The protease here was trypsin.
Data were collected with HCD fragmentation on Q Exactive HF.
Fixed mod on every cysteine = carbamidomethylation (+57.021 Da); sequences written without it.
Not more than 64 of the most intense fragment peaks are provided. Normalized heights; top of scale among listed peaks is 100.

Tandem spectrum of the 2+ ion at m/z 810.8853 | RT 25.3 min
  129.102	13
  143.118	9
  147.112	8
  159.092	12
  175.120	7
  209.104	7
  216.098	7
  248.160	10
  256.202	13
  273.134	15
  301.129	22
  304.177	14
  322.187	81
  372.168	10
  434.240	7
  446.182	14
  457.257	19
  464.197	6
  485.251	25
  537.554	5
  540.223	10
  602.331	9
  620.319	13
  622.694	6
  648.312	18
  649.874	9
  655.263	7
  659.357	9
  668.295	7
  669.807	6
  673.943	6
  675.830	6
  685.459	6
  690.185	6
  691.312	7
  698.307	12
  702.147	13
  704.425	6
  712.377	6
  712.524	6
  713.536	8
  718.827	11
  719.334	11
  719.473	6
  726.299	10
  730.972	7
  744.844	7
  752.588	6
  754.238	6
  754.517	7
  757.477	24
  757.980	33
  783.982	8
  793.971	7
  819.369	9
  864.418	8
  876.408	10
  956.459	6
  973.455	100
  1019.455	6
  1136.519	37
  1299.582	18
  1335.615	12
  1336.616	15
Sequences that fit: {"LAHYYPGCGPAWTK": "almost certain"}
Modified residues: only the fixed ones
Cleavages seen: 10 of 13
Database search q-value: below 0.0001
Precursor neutral mass: 1619.756 Da
Fragment annotation:
973.455 → y9
322.187 → b3
1136.519 → y10
485.251 → b4
301.129 → internal-HY
457.257 → a4
1299.582 → y11
648.312 → b5
273.134 → internal-HY-CO
304.177 → b3-H2O
129.102 → y1-H2O
620.319 → a5
159.092 → immonium W
719.334 → y12(2+) 13C
718.827 → y12(2+)
248.160 → y2
372.168 → internal-AHY
876.408 → y8
540.223 → internal-PGCGPA
659.357 → y6
602.331 → y5
147.112 → y1
434.240 → y3
209.104 → internal-AH